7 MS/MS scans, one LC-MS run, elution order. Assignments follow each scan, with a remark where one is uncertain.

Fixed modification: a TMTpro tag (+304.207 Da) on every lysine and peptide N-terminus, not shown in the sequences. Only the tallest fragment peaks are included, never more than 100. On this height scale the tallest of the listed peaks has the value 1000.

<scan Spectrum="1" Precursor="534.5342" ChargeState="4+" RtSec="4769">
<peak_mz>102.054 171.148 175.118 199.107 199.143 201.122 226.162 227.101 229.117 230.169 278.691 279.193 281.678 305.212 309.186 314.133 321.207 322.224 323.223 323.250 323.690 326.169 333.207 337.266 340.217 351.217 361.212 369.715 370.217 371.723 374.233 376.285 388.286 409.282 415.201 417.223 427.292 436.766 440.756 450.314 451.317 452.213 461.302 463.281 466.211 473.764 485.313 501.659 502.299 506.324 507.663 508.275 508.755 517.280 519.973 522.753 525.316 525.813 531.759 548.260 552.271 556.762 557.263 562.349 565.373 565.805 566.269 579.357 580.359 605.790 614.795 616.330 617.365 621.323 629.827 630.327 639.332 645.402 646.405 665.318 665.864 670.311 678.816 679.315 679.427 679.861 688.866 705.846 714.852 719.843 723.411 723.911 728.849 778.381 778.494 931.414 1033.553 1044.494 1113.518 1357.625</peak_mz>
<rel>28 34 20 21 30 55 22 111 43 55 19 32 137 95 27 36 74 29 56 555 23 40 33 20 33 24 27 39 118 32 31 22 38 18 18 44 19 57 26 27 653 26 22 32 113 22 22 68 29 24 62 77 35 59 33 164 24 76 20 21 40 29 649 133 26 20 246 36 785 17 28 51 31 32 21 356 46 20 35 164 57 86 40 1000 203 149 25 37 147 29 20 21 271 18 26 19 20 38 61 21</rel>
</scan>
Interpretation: RSS[+79.9663]SELSPEVVEK, 0.60; else RS[+79.9663]SSELSPEVVEK, 0.30; else RSSS[+79.9663]ELSPEVVEK, 0.05
Same sequence; the site is what is uncertain.
Annotation, taking the likeliest candidate: 451.317 is y1+, 226.162 is y1++, 580.359 is y2+, 679.427 is y3+, 340.217 is y3++, 778.494 is y4+, 931.414 is b5+, 466.211 is b5++, 1044.494 is b6+, 522.753 is b6++, 566.269 is b7++, 614.795 is b8++, 1357.625 is b9+, 679.315 is b9++, 728.849 is b10++, 778.381 is b11++, 562.349 is y2-H2O+, 281.678 is y2-H2O++, 617.365 is b3-H3PO4+, 309.186 is b3-H3PO4++, 417.223 is b5-H3PO4++, 473.764 is b6-H3PO4++, 1033.553 is b7-H3PO4+, 1113.518 is b7-H2O+, 517.280 is b7-H3PO4++, 557.263 is b7-H2O++, 565.805 is b8-H3PO4++, 605.790 is b8-H2O++, 630.327 is b9-H3PO4++, 670.311 is b9-H2O++, 679.861 is b10-H3PO4++, 719.843 is b10-H2O++, 171.148 is int. VV-CO, 199.107 is int. PE-CO, 199.143 is int. VV, 201.122 is int. LS, 227.101 is int. PE, 229.117 is int. EV, 314.133 is int. SPE, 326.169 is int. PEV, 102.054 is E immonium, 305.212 is whole tag

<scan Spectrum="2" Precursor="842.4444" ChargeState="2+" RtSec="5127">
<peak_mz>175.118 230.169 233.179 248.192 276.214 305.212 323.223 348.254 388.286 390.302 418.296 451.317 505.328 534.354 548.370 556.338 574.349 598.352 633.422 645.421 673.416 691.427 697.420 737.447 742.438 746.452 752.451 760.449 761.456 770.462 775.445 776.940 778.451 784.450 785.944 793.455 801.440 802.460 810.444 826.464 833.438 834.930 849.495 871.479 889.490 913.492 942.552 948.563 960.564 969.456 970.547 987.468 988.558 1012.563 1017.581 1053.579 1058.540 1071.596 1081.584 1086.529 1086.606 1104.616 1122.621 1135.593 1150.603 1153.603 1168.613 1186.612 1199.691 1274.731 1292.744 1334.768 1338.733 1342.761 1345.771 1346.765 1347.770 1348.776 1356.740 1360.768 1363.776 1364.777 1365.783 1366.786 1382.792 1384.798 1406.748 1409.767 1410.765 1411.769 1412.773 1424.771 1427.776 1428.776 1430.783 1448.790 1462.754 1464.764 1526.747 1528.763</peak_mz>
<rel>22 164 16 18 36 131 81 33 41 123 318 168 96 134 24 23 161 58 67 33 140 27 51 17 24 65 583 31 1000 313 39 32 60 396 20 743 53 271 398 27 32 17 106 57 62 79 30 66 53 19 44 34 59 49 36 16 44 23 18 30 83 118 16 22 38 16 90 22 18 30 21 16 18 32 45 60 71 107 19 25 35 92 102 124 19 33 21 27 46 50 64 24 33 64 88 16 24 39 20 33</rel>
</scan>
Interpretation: ISS[+79.9663]VSEVM[+15.9949]K, 0.99
Calculated mass: 1682.8811 Da
Intensity explained: 38%
Annotation: 451.317 is y1+, 598.352 is y2+, 697.420 is y3+, 826.464 is y4+, 913.492 is y5+, 1012.563 is y6+, 418.296 is b1+, 505.328 is b2+, 987.468 is b6+, 1086.529 is b7+, 534.354 is y2-CH4SO+, 633.422 is y3-CH4SO+, 849.495 is y5-CH4SO+, 948.563 is y6-CH4SO+, 1081.584 is y7-H3PO4+, 1168.613 is y8-H3PO4+, 574.349 is b3-H3PO4+, 673.416 is b4-H3PO4+, 760.449 is b5-H3PO4+, 889.490 is b6-H3PO4+, 969.456 is b6-H2O+, 988.558 is b7-H3PO4+, 1135.593 is b8-H3PO4+, 390.302 is a1+, 1058.540 is a7+, 793.455 is precursor-H3PO4++, 810.444 is precursor-CH4SO++, 833.438 is precursor-H2O++, 305.212 is whole tag

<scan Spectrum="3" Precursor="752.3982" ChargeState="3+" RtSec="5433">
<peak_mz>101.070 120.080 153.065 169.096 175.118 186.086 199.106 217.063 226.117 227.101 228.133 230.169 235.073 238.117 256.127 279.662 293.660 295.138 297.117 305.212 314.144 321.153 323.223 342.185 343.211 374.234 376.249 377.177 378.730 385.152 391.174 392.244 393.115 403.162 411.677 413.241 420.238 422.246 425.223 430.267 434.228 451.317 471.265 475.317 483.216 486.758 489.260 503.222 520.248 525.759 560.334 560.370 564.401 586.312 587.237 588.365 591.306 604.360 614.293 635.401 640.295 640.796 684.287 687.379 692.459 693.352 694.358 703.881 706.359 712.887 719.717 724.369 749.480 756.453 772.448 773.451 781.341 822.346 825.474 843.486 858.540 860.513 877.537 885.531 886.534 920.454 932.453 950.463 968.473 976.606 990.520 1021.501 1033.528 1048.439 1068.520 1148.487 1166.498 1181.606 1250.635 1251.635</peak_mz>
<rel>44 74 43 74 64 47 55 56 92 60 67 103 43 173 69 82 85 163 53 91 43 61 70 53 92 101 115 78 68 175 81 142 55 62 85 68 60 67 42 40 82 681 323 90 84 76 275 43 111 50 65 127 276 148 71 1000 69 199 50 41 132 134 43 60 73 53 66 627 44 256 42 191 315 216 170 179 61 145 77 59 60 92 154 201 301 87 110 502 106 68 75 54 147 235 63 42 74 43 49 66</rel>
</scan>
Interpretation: DS[+79.9663]PPPSSNIVQGQIK, 0.99
Calculated mass: 2254.1856 Da
Intensity explained: 24%
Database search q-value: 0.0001
Annotation: 451.317 is y1+, 564.401 is y2+, 692.459 is y3+, 749.480 is y4+, 877.537 is y5+, 976.606 is y6+, 420.238 is b1+, 587.237 is b2+, 684.287 is b3+, 781.341 is b4+, 1166.498 is b8+, 860.513 is y5-NH3+, 489.260 is b2-H3PO4+, 586.312 is b3-H3PO4+, 1068.520 is b8-H3PO4+, 1148.487 is b8-H2O+, 1181.606 is b9-H3PO4+, 392.244 is a1+, 314.144 is int. QGQ, 483.216 is int. PPSSN, 101.070 is Q immonium, 305.212 is whole tag

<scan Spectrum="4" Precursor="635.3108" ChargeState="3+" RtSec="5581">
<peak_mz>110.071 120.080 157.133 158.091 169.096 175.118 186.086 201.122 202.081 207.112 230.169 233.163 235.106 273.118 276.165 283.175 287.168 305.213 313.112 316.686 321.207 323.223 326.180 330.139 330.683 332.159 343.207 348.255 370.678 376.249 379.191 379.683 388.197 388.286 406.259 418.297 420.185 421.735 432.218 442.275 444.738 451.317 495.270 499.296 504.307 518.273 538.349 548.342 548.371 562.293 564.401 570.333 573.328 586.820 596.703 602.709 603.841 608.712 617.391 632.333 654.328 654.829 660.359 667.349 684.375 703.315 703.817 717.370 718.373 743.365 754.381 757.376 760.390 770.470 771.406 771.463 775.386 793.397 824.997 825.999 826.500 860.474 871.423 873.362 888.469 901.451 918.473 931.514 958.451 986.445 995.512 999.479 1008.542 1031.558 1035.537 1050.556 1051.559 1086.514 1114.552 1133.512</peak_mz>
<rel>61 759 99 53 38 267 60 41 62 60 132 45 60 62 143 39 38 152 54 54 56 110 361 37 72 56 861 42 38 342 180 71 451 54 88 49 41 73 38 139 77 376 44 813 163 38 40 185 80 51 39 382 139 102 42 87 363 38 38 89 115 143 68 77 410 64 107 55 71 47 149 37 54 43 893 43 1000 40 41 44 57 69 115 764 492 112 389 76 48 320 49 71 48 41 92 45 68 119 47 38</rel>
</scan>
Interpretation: AQS[+79.9663]SDLFSNAGVPAR, 0.95; else AQSS[+79.9663]DLFSNAGVPAR, 0.05
Same sequence; the site is what is uncertain.
Calculated mass: 1902.9161 Da
Intensity explained: 64%
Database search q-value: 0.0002
Annotation, taking the likeliest candidate: 175.118 is y1+, 343.207 is y3+, 442.275 is y4+, 499.296 is y5+, 570.333 is y6+, 684.375 is y7+, 771.406 is y8+, 918.473 is y9+, 1031.558 is y10+, 376.249 is b1+, 504.307 is b2+, 873.362 is b5+, 986.445 is b6+, 1133.512 is b7+, 158.091 is y1-NH3+, 326.180 is y3-NH3+, 667.349 is y7-NH3+, 754.381 is y8-NH3+, 901.451 is y9-NH3+, 573.328 is b3-H3PO4+, 660.359 is b4-H3PO4+, 775.386 is b5-H3PO4+, 888.469 is b6-H3PO4+, 1035.537 is b7-H3PO4+, 348.255 is a1+, 958.451 is a6+, 169.096 is int. PA, 186.086 is int. NA, 202.081 is int. SN, 207.112 is int. FS-CO, 235.106 is int. FS, 273.118 is int. SNA, 330.139 is int. SNAG, 420.185 is int. FSNA, 120.080 is F immonium, 305.213 is whole tag

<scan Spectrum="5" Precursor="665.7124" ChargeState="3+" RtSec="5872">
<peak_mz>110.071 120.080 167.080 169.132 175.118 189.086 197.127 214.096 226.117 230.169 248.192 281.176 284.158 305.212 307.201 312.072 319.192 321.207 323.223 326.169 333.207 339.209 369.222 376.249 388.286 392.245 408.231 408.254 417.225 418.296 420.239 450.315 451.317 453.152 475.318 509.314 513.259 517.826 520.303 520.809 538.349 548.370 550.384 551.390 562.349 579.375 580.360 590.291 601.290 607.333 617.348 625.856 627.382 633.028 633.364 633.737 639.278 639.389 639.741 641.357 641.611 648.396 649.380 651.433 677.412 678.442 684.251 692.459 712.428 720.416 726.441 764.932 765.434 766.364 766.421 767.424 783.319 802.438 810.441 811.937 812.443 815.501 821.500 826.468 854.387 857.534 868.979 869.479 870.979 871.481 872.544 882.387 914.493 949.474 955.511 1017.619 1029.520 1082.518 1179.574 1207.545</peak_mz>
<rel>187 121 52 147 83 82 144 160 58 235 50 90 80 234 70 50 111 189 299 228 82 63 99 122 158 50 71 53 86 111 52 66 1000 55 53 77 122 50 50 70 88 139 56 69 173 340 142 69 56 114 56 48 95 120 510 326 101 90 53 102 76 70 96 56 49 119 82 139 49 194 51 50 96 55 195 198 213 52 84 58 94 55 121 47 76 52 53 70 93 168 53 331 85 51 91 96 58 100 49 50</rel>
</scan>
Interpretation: ST[+79.9663]VLGLPQHVQK, 0.85
Calculated mass: 1994.1211 Da
Intensity explained: 21%
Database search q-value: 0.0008
Annotation: 451.317 is y1+, 579.375 is y2+, 678.442 is y3+, 815.501 is y4+, 408.254 is y4++, 520.809 is y6++, 802.438 is y11++, 392.245 is b1+, 955.511 is b6+, 562.349 is y2-NH3+, 857.534 is b6-H3PO4+, 110.071 is H immonium, 305.212 is whole tag

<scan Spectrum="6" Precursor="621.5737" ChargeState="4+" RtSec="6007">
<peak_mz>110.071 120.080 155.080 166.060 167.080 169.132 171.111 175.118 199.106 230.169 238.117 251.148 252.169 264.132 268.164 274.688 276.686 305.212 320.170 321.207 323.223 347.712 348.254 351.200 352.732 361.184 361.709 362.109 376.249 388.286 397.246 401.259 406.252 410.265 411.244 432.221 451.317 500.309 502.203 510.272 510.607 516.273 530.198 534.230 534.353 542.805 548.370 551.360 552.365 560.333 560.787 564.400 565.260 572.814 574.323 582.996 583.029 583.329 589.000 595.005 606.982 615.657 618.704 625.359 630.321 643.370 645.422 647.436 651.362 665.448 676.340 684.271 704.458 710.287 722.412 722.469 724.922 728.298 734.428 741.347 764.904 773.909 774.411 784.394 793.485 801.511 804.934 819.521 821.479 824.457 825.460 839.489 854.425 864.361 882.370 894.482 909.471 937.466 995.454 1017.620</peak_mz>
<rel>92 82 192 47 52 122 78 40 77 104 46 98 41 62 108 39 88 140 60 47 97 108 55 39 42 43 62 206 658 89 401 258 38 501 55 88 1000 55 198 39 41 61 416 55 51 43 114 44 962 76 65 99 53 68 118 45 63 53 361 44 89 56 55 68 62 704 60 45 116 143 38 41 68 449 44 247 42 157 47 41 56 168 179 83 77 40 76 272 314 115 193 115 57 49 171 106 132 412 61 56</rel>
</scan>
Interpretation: APST[+79.9663]PVPPS[+79.9663]PAPTPGLTK, 0.90; else APST[+79.9663]PVPPSPAPT[+79.9663]PGLTK, 0.05
Same sequence; the site is what is uncertain.
Calculated mass: 2482.2771 Da
Intensity explained: 56%
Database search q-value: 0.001
Annotation, taking the likeliest candidate: 451.317 is y1+, 552.365 is y2+, 276.686 is y2++, 665.448 is y3+, 722.469 is y4+, 819.521 is y5+, 410.265 is y5++, 1017.620 is y7+, 773.909 is y12++, 376.249 is b1+, 560.333 is b3+, 741.347 is b4+, 937.466 is b6+, 534.353 is y2-H2O+, 647.436 is y3-H2O+, 704.458 is y4-H2O+, 352.732 is y4-H2O++, 801.511 is y5-H2O+, 401.259 is y5-H2O++, 500.309 is y7-H2O++, 724.922 is y12-H3PO4++, 764.904 is y12-H2O++, 643.370 is b4-H3PO4+, 839.489 is b6-H3PO4+, 348.254 is a1+, 909.471 is a6+, 155.080 is int. PG, 171.111 is int. GL, 199.106 is int. PT, 268.164 is int. PGL, 362.109 is int. PPS[+79.9663], 530.198 is int. PPS[+79.9663]PA, 305.212 is whole tag, 774.411 is y12++ iso1

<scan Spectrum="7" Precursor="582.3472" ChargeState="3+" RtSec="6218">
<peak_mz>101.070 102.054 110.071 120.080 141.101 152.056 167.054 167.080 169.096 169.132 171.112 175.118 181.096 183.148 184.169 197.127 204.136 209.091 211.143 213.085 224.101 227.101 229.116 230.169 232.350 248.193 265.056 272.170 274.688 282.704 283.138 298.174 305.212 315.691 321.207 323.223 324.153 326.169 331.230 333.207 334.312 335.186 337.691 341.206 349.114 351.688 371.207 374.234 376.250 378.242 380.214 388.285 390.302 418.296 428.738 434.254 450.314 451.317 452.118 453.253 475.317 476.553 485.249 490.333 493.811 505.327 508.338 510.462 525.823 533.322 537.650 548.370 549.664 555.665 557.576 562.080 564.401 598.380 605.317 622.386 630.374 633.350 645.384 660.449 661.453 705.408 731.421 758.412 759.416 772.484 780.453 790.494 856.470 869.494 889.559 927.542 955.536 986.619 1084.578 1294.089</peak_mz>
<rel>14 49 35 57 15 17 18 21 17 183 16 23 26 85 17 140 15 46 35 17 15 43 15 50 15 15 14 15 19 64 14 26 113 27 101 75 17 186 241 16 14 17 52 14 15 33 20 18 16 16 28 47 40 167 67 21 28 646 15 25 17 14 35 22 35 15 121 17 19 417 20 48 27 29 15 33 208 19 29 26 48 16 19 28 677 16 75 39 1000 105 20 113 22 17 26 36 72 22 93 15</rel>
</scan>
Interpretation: IDPEPVEPLK, 0.99
Calculated mass: 1744.0268 Da
Intensity explained: 74%
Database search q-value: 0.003
Annotation: 451.317 is y1+, 564.401 is y2+, 282.704 is y2++, 661.453 is y3+, 331.230 is y3++, 790.494 is y4+, 889.559 is y5+, 986.619 is y6+, 493.811 is y6++, 418.296 is b1+, 533.322 is b2+, 630.374 is b3+, 759.416 is b4+, 856.470 is b5+, 955.536 is b6+, 1084.578 is b7+, 772.484 is y4-H2O+, 390.302 is a1+, 505.327 is a2+, 731.421 is a4+, 927.542 is a6+, 169.132 is int. PV-CO, 183.148 is int. PL-CO, 197.127 is int. PV, 209.091 is int. PE-H2O, 211.143 is int. PL, 213.085 is int. DP, 227.101 is int. PE, 229.116 is int. VE, 324.153 is int. PEP, 326.169 is int. EPV, 102.054 is E immonium, 305.212 is whole tag

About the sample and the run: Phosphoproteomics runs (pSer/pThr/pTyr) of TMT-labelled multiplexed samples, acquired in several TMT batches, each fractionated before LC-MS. Experimental condition: fraction: 7. Proteins were proteolysed with trypsin. The data were collected using HCD fragmentation.